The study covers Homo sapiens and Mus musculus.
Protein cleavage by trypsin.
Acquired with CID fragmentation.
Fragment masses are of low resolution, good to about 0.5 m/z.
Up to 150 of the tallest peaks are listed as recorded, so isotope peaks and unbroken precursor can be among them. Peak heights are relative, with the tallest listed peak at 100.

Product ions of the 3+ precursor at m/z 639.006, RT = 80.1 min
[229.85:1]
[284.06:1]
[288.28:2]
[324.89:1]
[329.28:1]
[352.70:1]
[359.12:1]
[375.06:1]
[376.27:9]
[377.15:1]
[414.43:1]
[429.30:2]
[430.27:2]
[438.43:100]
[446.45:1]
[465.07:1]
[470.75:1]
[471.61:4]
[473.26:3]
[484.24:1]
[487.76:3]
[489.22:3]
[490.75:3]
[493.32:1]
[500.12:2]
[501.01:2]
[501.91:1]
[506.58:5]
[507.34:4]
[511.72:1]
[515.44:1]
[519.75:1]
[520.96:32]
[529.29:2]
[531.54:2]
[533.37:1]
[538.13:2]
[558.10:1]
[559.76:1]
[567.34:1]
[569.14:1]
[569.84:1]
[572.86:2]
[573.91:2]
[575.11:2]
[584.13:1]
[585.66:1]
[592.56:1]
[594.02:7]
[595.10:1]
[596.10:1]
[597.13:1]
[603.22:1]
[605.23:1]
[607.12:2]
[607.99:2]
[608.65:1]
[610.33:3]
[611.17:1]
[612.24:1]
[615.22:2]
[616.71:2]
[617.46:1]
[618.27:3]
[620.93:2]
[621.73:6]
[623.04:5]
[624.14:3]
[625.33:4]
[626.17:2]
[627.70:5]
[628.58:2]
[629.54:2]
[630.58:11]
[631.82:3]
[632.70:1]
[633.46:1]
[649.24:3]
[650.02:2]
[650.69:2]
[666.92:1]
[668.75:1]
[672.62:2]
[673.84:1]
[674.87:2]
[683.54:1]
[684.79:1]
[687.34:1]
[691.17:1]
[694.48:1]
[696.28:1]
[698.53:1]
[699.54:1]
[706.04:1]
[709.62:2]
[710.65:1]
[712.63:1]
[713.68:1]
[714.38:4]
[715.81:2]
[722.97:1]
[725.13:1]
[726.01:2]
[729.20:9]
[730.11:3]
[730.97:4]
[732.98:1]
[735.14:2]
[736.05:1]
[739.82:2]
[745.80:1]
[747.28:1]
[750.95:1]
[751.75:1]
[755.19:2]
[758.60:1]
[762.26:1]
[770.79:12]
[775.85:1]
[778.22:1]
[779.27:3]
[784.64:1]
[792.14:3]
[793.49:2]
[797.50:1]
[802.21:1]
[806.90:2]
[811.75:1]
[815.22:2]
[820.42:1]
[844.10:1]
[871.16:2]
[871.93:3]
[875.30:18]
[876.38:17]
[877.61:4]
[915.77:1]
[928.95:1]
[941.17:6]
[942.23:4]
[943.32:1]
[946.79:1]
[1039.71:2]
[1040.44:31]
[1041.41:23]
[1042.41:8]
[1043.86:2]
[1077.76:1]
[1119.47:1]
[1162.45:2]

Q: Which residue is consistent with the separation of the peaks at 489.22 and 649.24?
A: They sit 160.02 apart, and that matches cysteine (C) with carbamidomethylation (residue mass 160.03).

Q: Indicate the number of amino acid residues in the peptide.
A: 14 residues.

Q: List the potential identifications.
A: (+229.16)-AGAQGDPDVPEC(+57.02)LK(+229.16), very strong

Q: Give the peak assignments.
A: 376.27 (y1); 489.22 (y2); 649.24 (y3); 875.30 (y5); 438.43 (y5^2); 487.76 (y6^2); 779.27 (y12^2); 729.20 (b6); 941.17 (b8); 1040.44 (b9); 520.96 (b9^2); 377.15 (y1 iso1); 730.11 (b6 iso1); 942.23 (b8 iso1); 1041.41 (b9 iso1)

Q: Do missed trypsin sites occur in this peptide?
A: No site was missed.